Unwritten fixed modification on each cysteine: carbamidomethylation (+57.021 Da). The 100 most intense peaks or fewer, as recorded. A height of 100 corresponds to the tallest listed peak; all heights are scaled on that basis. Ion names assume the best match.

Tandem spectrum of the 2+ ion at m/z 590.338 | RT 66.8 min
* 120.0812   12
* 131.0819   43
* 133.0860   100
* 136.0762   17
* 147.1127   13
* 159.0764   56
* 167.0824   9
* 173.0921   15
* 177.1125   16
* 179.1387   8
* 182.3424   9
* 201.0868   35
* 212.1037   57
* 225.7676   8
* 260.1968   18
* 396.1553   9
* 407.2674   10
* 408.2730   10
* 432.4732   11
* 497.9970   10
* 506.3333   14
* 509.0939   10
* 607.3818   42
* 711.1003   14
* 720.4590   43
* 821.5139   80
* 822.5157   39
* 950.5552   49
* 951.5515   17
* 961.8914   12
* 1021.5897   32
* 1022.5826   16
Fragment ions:
imm F	120.08
a2	131.08
y1	147.11
b2	159.08
AE-CO internal	173.09
AE internal	201.09
b3-H2O	212.10
y2	260.20
y3	407.27
y4	506.33
y5	607.38
y6	720.46
y7	821.51
y7 M+1	822.52
y8	950.56
y8 M+1	951.55
y9	1021.59
Putative IDs:
- ASAETLTVFLK [0.99]
Modifications: none
Elemental formula: C54H90N12O17
Share of listed intensity explained: 69%
From protein: Nucleotide sugar transporter SLC35D1 (SLC35D1, Q9NTN3)
Order not fixed by the main ion series: A1-S2

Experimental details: The sample analysed here came from Homo sapiens. Conditions of this sample: strain: SUP-B15; material: cells; extract: HLA class I bound peptides (immunoprecipitation); method: Q Exactive. Tandem mass spectra were obtained by HCD.